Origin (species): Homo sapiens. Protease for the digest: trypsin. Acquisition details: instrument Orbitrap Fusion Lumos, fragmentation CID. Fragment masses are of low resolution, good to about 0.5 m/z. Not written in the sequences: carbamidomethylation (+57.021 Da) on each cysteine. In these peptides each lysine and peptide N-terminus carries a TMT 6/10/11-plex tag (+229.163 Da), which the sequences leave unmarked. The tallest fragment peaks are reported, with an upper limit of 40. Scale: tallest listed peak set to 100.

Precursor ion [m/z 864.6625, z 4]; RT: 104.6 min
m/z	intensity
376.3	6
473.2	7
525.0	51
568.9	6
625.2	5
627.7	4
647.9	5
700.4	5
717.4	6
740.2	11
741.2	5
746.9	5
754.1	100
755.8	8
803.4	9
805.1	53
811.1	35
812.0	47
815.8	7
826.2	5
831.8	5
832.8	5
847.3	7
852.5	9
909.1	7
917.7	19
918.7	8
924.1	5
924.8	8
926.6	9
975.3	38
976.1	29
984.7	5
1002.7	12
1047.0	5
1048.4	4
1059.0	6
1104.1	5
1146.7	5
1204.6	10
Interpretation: VGHMSS(+79.97)VELDDELLDPDMDPPHPFPK
Chance of being right: 60%
Runners-up: VGHMS(+79.97)SVELDDELLDPDMDPPHPFPK (40%)
These differ only in where the modification sits.
Protein match: H(+)/Cl(-) exchange transporter 7 (CLCN7, P51798) | Residues: 56-81 | Observed mass: 3454.621 Da
Peak labels (top candidate): 376.3 y1 +K, 473.2 y2 +P, 717.4 y4 +PF, 525.0 y7²⁺ +PPH, 647.9 y9²⁺ +MD, 754.1 y11²⁺ +PD, 924.8 y14²⁺ +LLD, 1104.1 y17²⁺ +DDE, 568.9 b8²⁺, 625.2 b9²⁺ +L, 740.2 b11²⁺ +DD, 805.1 b12²⁺ +E, 917.7 b14²⁺ +LL, 1204.6 b19²⁺, 700.4 y4-NH3, 755.8 b12-H3PO4²⁺, 852.5 b13-H2O²⁺, 909.1 b14-H2O²⁺, 926.6 b15-H3PO4²⁺, 975.3 b15²⁺ or b16-H3PO4²⁺